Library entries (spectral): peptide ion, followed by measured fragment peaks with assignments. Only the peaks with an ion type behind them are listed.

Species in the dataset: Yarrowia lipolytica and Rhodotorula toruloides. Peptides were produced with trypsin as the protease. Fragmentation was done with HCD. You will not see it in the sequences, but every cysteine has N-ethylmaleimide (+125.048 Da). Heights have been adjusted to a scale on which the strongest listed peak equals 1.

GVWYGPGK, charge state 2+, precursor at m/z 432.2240
• 127.086 — 0.03 = internal GP-CO
• 129.101 — 1.00 = a2
• 130.085 — 0.02 = y1-NH3
• 136.075 — 0.01 = Imm-Y
• 147.112 — 0.05 = y1
• 155.081 — 0.03 = internal GP
• 157.096 — 0.13 = b2
• 159.091 — 0.63 = Imm-W
• 186.123 — 0.02 = y2-H2O
• 204.133 — 0.05 = y2
• 212.102 — 0.02 = internal GPG
• 283.176 — 0.05 = y3-H2O
• 301.186 — 0.34 = y3
• 322.154 — 0.14 = internal WY-CO
• 325.165 — 0.01 = b3-H2O
• 340.197 — 0.06 = y4-H2O
• 343.176 — 0.08 = b3
• 345.665 — 0.63 = y6-NH3²⁺
• 350.149 — 0.03 = internal WY
• 354.178 — 0.12 = y6²⁺
• 358.208 — 0.75 = y4
• 375.166 — 0.01 = internal YGPG
• 407.171 — 0.02 = internal WYG
• 423.218 — 0.03 = parent-H2O²⁺
• 521.271 — 0.64 = y5
• 690.324 — 0.05 = y6-NH3
• 707.350 — 0.93 = y6
Confidence in the match: secure, 99%

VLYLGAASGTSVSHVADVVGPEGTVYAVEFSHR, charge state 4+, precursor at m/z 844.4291
• 136.075 — 0.55 = Imm-Y
• 185.164 — 0.54 = a2
• 213.159 — 0.66 = b2
• 249.159 — 0.32 = internal LY-CO
• 258.145 — 0.09 = internal GTV
• 277.155 — 0.17 = internal LY
• 284.124 — 0.10 = internal GPE
• 334.178 — 0.14 = internal YLG
• 376.223 — 0.77 = b3
• 461.314 — 0.12 = a4
• 489.305 — 0.10 = b4
• 504.749 — 0.12 = y8²⁺
• 546.279 — 0.16 = y4
• 617.368 — 0.10 = b6
• 633.316 — 0.12 = y11²⁺
• 675.323 — 0.29 = y5
• 746.365 — 0.46 = y13²⁺
• 765.863 — 0.11 = y14-H2O²⁺
• 774.389 — 0.32 = y6
• 774.875 — 0.55 = y14²⁺
• 824.407 — 0.26 = y15²⁺
• 867.432 — 0.13 = y25³⁺
• 873.931 — 0.09 = y16²⁺
• 896.442 — 0.32 = y26³⁺
• 920.118 — 0.26 = y27³⁺
• 931.465 — 0.12 = y17²⁺
• 943.797 — 0.22 = y28³⁺
• 962.805 — 0.83 = y29³⁺
• 1000.497 — 0.33 = y30³⁺
• 1008.490 — 1.00 = y8
• 1054.857 — 0.21 = y31³⁺
• 1107.569 — 0.23 = y9
• 1208.595 — 0.13 = y10
• 1221.604 — 0.17 = y23²⁺
• 1265.623 — 0.26 = y11
• 1344.160 — 0.15 = y26²⁺
• 1491.709 — 0.14 = y13
• 1548.749 — 0.32 = y14
• 1647.806 — 0.10 = y15
Confidence in the match: secure, 99%

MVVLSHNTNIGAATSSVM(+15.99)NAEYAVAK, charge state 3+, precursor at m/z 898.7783
• 203.120 — 0.65 = a2
• 218.148 — 0.71 = y2
• 231.115 — 0.45 = b2
• 317.217 — 0.30 = y3
• 330.182 — 0.32 = b3
• 551.316 — 0.59 = y5
• 583.803 — 0.50 = b11²⁺
• 619.320 — 0.63 = b12²⁺
• 680.354 — 0.31 = y6
• 705.373 — 0.32 = b14²⁺
• 865.444 — 0.63 = y8
• 996.492 — 0.72 = b9
• 1012.472 — 1.00 = y9
• 1109.574 — 0.82 = b10
• 1111.540 — 0.51 = y10
• 1198.574 — 0.62 = y11
• 1221.610 — 0.38 = y12-CH4SO
• 1237.634 — 0.74 = b12
• 1285.621 — 0.41 = y12
• 1286.623 — 0.63 = y12 M+1
• 1308.669 — 0.63 = b13
• 1386.661 — 0.45 = y13
Confidence in the match: secure, 99%